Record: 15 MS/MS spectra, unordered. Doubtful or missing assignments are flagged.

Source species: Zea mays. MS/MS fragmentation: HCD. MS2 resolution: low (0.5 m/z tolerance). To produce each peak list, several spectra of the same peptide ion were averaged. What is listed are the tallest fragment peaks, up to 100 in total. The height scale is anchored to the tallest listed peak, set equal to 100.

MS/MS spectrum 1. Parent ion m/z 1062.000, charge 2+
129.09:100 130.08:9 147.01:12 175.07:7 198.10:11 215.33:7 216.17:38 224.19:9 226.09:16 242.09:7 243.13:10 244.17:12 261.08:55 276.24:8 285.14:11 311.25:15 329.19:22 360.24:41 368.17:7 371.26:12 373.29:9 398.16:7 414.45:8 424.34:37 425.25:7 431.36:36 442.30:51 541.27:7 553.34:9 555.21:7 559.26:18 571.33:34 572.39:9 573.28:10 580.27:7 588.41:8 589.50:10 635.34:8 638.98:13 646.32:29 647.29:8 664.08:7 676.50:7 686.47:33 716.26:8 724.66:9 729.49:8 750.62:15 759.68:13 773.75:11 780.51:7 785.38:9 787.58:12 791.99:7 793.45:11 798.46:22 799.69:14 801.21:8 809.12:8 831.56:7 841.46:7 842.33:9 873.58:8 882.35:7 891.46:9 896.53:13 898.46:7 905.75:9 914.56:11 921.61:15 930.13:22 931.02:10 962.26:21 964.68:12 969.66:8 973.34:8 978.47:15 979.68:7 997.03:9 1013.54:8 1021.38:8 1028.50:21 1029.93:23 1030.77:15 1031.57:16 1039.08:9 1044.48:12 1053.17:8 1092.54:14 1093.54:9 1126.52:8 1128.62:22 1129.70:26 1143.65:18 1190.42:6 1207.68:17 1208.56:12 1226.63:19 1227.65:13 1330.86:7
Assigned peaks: 147.01 [y(1)+], 261.08 [y(2)+], 360.24 [y(3)+], 431.36 [y(4)+], 559.26 [y(5)+], 646.32 [y(6)+], 793.45 [y(7)+], 921.61 [y(8)+], 978.47 [y(9)+], 1092.54 [y(10)+], 1207.68 [y(11)+], 841.46 [y(15)++], 329.19 [b(3)+], 442.30 [b(4)+], 571.33 [b(5)+], 686.47 [b(6)+], 787.58 [b(7)+], 1031.57 [b(9)+], 129.09 [y(1)-H2O+], 243.13 [y(2)-H2O+], 244.17 [y(2)-NH3+], 541.27 [y(5)-H2O+], 1190.42 [y(11)-NH3+], 311.25 [b(3)-H2O+], 424.34 [b(4)-H2O+], 553.34 [b(5)-H2O+], 898.46 [b(8)-H2O+], 1013.54 [b(9)-H2O+], 1053.17 [prec-H2O++], 572.39 [b(5)+ iso1], 647.29 [y(6)+ iso1], 1093.54 [y(10)+ iso1], 1208.56 [y(11)+ iso1]
Peptide call: LSKLEDTEDNGQM[Oxidation]SQAVNK
Conf.: confident, 99%
Monoisotopic mass: 2121.9848 Da

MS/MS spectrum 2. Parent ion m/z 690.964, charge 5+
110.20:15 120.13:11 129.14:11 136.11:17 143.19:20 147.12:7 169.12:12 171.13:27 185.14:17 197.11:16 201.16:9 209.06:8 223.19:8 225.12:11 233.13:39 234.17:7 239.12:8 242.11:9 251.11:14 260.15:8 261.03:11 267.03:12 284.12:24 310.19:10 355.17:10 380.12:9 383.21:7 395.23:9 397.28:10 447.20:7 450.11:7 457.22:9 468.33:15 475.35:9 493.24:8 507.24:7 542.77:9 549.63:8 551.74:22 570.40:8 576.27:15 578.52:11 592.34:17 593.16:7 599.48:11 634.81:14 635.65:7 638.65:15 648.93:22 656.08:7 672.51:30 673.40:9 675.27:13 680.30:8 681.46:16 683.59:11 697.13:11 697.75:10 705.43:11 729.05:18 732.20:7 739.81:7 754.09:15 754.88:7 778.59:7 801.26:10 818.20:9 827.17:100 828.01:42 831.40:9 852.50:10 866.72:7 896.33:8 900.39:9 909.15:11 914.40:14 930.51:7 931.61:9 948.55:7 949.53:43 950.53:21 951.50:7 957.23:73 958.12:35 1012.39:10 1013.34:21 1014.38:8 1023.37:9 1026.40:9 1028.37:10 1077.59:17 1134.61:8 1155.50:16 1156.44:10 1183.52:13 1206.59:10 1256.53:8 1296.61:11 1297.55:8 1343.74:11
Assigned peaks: 147.12 [y(1)+], 260.15 [y(2)+], 397.28 [y(3)+], 468.33 [y(4)+], 680.30 [y(6)+], 852.50 [y(8)+], 949.53 [y(9)+], 475.35 [y(9)++], 1077.59 [y(10)+], 1206.59 [y(11)+], 1343.74 [y(12)+], 729.05 [y(13)++], 827.17 [y(15)++], 957.23 [y(17)++], 1134.61 [y(20)++], 171.13 [b(2)+], 383.21 [b(4)+], 1183.52 [b(10)+], 592.34 [b(10)++], 1296.61 [b(11)+], 648.93 [b(11)++], 705.43 [b(12)++], 129.14 [y(1)-H2O+], 1155.50 [a(10)+], 672.51 [y(12)++ or b(6)+], 900.39 [b(8)-NH3+ or b(15)++], 110.20 [imm(H)], 136.11 [imm(Y)], 950.53 [y(9)+ iso1], 1297.55 [b(11)+ iso1]
Peptide call: LGLVEC[Carbamidomethyl]MNHELLQ[Deamidated]PYPVLHEKPGDLVAHIK
Conf.: confident, 98%
Monoisotopic mass: 3449.7840 Da

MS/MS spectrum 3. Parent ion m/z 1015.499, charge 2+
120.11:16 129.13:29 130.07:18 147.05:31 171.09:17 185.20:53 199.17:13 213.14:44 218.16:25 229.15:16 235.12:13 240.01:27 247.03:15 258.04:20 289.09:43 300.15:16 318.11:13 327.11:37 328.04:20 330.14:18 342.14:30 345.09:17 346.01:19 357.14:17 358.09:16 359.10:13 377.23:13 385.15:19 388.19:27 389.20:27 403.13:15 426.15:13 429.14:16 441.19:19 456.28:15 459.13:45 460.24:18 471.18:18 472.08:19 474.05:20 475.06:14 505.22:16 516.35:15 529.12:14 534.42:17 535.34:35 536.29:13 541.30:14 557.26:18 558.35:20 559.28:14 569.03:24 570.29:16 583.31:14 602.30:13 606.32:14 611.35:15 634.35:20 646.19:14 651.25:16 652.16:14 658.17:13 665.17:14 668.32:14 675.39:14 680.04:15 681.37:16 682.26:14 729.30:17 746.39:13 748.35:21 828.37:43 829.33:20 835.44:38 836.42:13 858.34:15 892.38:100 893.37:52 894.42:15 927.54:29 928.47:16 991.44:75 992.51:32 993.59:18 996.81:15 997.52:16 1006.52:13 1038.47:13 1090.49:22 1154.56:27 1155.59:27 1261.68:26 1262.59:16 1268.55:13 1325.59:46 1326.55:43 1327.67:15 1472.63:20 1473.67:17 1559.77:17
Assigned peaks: 147.05 [y(1)+], 218.16 [y(2)+], 289.09 [y(3)+], 388.19 [y(4)+], 535.34 [y(5)+], 634.35 [y(6)+], 748.35 [y(7)+], 835.44 [y(8)+], 892.38 [y(9)+], 991.44 [y(10)+], 1154.56 [y(11)+], 1268.55 [y(12)+], 1325.59 [y(13)+], 1472.63 [y(14)+], 1559.77 [y(15)+], 213.14 [b(2)+], 342.14 [b(3)+], 471.18 [b(4)+], 558.35 [b(5)+], 129.13 [y(1)-H2O+], 858.34 [b(8)-H2O+], 185.20 [a(2)+], 1006.52 [prec-H2O++], 120.11 [imm(F)], 536.29 [y(5)+ iso1], 836.42 [y(8)+ iso1], 893.37 [y(9)+ iso1], 992.51 [y(10)+ iso1], 1326.55 [y(13)+ iso1], 1473.67 [y(14)+ iso1]
Peptide call: LVEQ[Deamidated]SFGNYVGSNVM[Oxidation]VAAK
Conf.: confident, 98%
Monoisotopic mass: 2028.9826 Da

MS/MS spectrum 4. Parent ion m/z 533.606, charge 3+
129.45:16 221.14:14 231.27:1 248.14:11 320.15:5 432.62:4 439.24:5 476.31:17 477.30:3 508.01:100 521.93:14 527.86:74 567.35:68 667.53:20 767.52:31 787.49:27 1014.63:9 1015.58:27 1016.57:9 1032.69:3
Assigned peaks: 567.35 [y(5)+], 667.53 [y(12)++], 1032.69 [b(9)+], 439.24 [y(12)-H2O+++], 248.14 [b(2)-H2O+], 320.15 [b(3)-NH3+], 476.31 [b(4)-NH3+], 1014.63 [b(9)-H2O+], 1015.58 [b(9)-NH3+], 508.01 [b(9)-H2O++], 527.86 [prec-H2O+++], 477.30 [b(4)-NH3+ iso1], 1016.57 [b(9)-NH3+ iso1]
Peptide call: QHARPVDLDPHGEK
Conf.: possible, 60%
Other possibilities: anything else [possible, 40%]

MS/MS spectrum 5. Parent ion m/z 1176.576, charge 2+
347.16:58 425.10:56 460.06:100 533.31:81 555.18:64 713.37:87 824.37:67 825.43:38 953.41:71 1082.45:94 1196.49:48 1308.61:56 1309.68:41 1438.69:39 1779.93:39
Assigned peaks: 347.16 [y(3)+], 533.31 [y(5)+], 824.37 [y(7)+], 953.41 [y(8)+], 1082.45 [y(9)+], 1308.61 [y(11)+], 1779.93 [y(16)+], 460.06 [b(4)+], 555.18 [b(5)-H2O+], 713.37 [b(7)-H2O+], 825.43 [y(7)+ iso1], 1309.68 [y(11)+ iso1]
Peptide call: NDETIGTALELLEEYQGESLK
Conf.: probable, 90%
Monoisotopic mass: 2351.1380 Da

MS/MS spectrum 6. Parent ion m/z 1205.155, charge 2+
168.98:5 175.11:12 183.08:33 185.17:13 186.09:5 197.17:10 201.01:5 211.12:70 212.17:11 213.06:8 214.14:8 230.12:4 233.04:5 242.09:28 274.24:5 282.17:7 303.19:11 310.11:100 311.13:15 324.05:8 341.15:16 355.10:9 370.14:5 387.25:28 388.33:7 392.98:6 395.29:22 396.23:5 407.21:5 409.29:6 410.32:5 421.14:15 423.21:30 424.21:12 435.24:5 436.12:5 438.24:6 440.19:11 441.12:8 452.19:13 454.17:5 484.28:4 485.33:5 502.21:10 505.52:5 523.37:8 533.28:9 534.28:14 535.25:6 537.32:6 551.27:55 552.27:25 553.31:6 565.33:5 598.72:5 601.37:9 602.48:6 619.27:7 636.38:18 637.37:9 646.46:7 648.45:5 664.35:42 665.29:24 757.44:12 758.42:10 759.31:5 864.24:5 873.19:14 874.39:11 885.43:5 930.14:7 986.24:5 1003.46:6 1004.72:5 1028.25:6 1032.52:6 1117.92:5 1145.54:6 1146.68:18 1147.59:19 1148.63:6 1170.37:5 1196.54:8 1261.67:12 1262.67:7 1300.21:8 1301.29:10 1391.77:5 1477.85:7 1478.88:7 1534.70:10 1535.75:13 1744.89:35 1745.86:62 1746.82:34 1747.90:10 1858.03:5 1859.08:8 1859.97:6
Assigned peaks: 175.11 [y(1)+], 274.24 [y(2)+], 387.25 [y(3)+], 502.21 [y(4)+], 601.37 [y(5)+], 757.44 [y(7)+], 885.43 [y(8)+], 1032.52 [y(9)+], 1391.77 [y(12)+], 1535.75 [y(14)+], 1745.86 [y(16)+], 930.14 [y(17)++], 211.12 [b(2)+], 310.11 [b(3)+], 423.21 [b(4)+], 551.27 [b(5)+], 664.35 [b(6)+], 370.14 [y(3)-NH3+], 484.28 [y(4)-H2O+], 533.28 [b(5)-H2O+], 534.28 [b(5)-NH3+], 646.46 [b(6)-H2O+], 183.08 [a(2)+], 282.17 [a(3)+], 395.29 [a(4)+], 523.37 [a(5)+], 636.38 [a(6)+], 1147.59 [y(10)+ or b(11)+], 388.33 [y(3)+ iso1], 424.21 [b(4)+ iso1], 535.25 [b(5)-NH3+ iso1], 552.27 [b(5)+ iso1], 1746.82 [y(16)+ iso1]
Peptide call: PLVIQLPIGSEDN[Deamidated]FQGVVDLVR
Conf.: probable, 95%
Monoisotopic mass: 2408.2951 Da

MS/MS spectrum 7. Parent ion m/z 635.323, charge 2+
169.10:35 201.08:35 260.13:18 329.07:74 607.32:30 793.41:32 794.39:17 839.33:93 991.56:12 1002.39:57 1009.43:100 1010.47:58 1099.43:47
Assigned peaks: 260.13 [y(2)+], 607.32 [y(5)+], 793.41 [y(7)+], 1009.43 [y(9)+], 991.56 [y(9)-H2O+], 794.39 [y(7)+ iso1]
Peptide call: LM[Oxidation]SEDAFLSLK
Conf.: probable, 90%
Monoisotopic mass: 1268.6322 Da

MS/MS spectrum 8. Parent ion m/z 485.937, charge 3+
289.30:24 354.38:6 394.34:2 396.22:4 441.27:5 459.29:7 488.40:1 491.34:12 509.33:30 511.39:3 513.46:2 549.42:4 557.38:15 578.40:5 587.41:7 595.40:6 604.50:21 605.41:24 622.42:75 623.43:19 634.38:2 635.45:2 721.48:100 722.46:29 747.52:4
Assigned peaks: 721.48 [y(6)+], 509.33 [b(5)+], 622.42 [b(6)+], 491.34 [b(5)-H2O+], 604.50 [b(6)-H2O+], 623.43 [b(6)+ iso1], 722.46 [y(6)+ iso1]
Peptide call: LGHSNLIPNYTVK
Conf.: probable, 90%
Monoisotopic mass: 1454.7882 Da

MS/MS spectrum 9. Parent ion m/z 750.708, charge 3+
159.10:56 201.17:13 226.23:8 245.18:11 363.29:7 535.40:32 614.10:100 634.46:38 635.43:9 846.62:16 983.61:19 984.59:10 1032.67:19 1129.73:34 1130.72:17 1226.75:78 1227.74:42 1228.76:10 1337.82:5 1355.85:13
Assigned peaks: 535.40 [y(5)+], 634.46 [y(6)+], 846.62 [y(8)+], 1032.67 [y(10)+], 1129.73 [y(11)+], 1226.75 [y(12)+], 614.10 [y(12)++], 1355.85 [y(13)+], 226.23 [y(2)-H2O+], 363.29 [y(3)-H2O+], 1337.82 [y(13)-H2O+], 201.17 [b(2)-H2O+], 159.10 [imm(W)], 635.43 [y(6)+ iso1], 1130.72 [y(11)+ iso1], 1227.74 [y(12)+ iso1]
Peptide call: MSWPM[Oxidation]FVEPPGELVVGPHPK
Conf.: likely, 75%
Other possibilities: M[Oxidation]SWPMFVEPPGELVVGPHPK [unlikely, 10%]; MSW[Oxidation]PMFVEPPGELVVGPHPK [unlikely, 5%]
The site of the modification is ambiguous.

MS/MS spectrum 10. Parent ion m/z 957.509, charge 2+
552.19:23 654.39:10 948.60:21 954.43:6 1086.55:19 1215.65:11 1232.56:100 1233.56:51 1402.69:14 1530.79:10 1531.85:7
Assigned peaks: 1232.56 [y(11)+], 1402.69 [y(13)+], 1530.79 [y(15)+], 1215.65 [y(11)-NH3+], 552.19 [b(7)-NH3+], 654.39 [a(8)+], 948.60 [prec-H2O++], 1233.56 [y(11)+ iso1], 1531.85 [y(15)+ iso1]
Peptide call: QAALGAGIPNTVVC[Carbamidomethyl]TTVNK
Conf.: possible, 60%
Other possibilities: anything else [possible, 40%]

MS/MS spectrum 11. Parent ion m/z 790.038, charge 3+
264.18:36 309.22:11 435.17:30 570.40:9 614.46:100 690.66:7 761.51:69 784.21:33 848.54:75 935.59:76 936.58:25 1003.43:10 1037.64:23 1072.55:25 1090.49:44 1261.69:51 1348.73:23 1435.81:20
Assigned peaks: 614.46 [y(6)+], 761.51 [y(7)+], 848.54 [y(8)+], 935.59 [y(9)+], 1261.69 [y(12)+], 1348.73 [y(13)+], 1435.81 [y(14)+], 435.17 [b(3)-NH3+], 1090.49 [b(10)-NH3+], 264.18 [a(2)+], 1003.43 [b(9)-NH3+ or b(19)-H2O++], 784.21 [prec-H2O+++], 936.58 [y(9)+ iso1]
Peptide call: QYC[Carbamidomethyl]STGVHSSPQTSSFTAPAVR
Conf.: probable, 90%
Monoisotopic mass: 2367.0914 Da

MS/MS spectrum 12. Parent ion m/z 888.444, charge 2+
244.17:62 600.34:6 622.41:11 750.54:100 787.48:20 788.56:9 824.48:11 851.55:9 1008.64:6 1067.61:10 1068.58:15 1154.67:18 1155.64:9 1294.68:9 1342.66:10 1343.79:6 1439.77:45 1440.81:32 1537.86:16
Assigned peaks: 244.17 [y(2)+], 750.54 [y(7)+], 851.55 [y(8)+], 1067.61 [y(10)+], 1154.67 [y(11)+], 1342.66 [y(13)+], 1439.77 [y(14)+], 622.41 [b(7)+], 1008.64 [b(11)-H2O+], 1155.64 [y(11)+ iso1], 1343.79 [y(13)+ iso1], 1440.81 [y(14)+ iso1]
Peptide call: PAAPPTSSESTPPSPQPK
Conf.: probable, 90%
Monoisotopic mass: 1774.8737 Da

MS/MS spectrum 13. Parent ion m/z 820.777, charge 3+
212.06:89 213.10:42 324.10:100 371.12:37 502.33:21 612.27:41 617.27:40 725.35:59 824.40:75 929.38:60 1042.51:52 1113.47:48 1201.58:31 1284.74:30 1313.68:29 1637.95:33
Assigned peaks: 929.38 [y(8)+], 1042.51 [y(9)+], 1113.47 [y(10)+], 1313.68 [y(12)+], 617.27 [y(17)+++], 212.06 [b(2)+], 612.27 [b(6)+], 725.35 [b(7)+], 824.40 [b(8)+], 324.10 [b(3)-NH3+]
Peptide call: NPEISALVPILLSALM[Oxidation]DPNAHTK
Conf.: probable, 90%
Monoisotopic mass: 2459.3094 Da

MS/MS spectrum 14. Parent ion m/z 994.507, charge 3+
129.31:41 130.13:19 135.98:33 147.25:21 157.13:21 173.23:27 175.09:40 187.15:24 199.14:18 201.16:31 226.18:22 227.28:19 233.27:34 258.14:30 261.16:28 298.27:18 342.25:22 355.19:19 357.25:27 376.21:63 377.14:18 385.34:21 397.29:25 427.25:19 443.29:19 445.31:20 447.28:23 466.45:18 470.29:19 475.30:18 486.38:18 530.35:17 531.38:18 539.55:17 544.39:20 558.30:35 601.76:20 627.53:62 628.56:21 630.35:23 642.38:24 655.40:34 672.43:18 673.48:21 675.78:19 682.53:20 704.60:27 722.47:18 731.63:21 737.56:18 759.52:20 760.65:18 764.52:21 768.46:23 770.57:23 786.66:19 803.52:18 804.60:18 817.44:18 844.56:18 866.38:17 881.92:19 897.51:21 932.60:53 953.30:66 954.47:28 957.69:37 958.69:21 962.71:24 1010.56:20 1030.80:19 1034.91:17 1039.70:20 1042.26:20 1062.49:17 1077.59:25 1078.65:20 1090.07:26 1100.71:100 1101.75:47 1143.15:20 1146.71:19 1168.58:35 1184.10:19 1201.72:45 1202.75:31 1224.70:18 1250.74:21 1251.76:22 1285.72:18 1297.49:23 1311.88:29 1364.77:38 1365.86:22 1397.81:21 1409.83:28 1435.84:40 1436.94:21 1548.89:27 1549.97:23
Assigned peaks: 147.25 [y(1)+], 530.35 [y(5)+], 627.53 [y(6)+], 764.52 [y(7)+], 932.60 [y(9)+], 1100.71 [y(11)+], 1201.72 [y(12)+], 1364.77 [y(13)+], 1435.84 [y(14)+], 1548.89 [y(15)+], 953.30 [y(18)++], 1010.56 [y(19)++], 261.16 [b(2)+], 376.21 [b(3)+], 475.30 [b(4)+], 1077.59 [b(10)+], 558.30 [b(5)-H2O+], 881.92 [b(16)-H2O++], 233.27 [a(2)+], 447.28 [a(4)+], 135.98 [imm(Y)], 377.14 [b(3)+ iso1], 628.56 [y(6)+ iso1], 1078.65 [b(10)+ iso1], 1101.75 [y(11)+ iso1], 1202.75 [y(12)+ iso1], 1365.86 [y(13)+ iso1], 1436.94 [y(14)+ iso1], 1549.97 [y(15)+ iso1]
Peptide call: LFDVTVETGDPC[Carbamidomethyl]VLAYTPAPAHPVNAVK
Conf.: confident, 99%
Monoisotopic mass: 2980.5004 Da

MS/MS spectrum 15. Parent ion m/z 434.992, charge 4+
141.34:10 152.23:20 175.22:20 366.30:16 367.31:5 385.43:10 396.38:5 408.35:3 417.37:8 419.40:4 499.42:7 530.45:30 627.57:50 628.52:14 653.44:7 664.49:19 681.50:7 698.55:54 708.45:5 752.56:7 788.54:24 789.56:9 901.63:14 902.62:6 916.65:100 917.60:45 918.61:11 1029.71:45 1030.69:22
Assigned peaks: 698.55 [y(7)+], 385.43 [y(8)++], 916.65 [y(9)+], 1029.71 [y(10)+], 708.45 [b(7)+], 396.38 [y(4)-H2O+], 681.50 [y(7)-NH3+], 752.56 [y(8)-NH3+], 653.44 [b(13)-H2O++], 627.57 [y(6)+ or y(12)++], 917.60 [y(9)+ iso1], 1030.69 [y(10)+ iso1]
Peptide call: LTGDPSHLFAAGRPIGK
Conf.: probable, 90%
Monoisotopic mass: 1735.9370 Da